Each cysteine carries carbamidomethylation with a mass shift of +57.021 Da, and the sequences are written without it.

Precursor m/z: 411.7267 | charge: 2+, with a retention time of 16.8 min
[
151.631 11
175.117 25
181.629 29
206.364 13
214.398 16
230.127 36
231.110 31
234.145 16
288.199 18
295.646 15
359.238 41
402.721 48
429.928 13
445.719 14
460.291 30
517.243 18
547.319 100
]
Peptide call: QFSTAIR
Probability: 99%
Formula: C36H59N11O11
Precursor mass error: -0.9 ppm
Bonds covered: 5 of 6
Source protein: Restriction of telomere capping protein 5 (RTC5, Q12108)
Residues: 245-251
Measured neutral mass: 821.439 Da
Cleavage: one end was not made by the enzyme
Interpreted peaks: {"y1": 175.117, "y2": 288.199, "y3": 359.238, "y4": 460.291, "y5": 547.319, "b5-H2O": 517.243, "p-H2O 2+": 402.721}

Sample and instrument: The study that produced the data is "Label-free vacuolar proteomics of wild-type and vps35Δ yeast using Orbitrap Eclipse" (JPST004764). organism=Saccharomyces cerevisiae. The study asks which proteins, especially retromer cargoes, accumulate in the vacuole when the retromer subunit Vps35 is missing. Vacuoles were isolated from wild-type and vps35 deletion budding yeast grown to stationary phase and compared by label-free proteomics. The digest was prepared with trypsin. Data were collected with HCD fragmentation on Orbitrap Eclipse.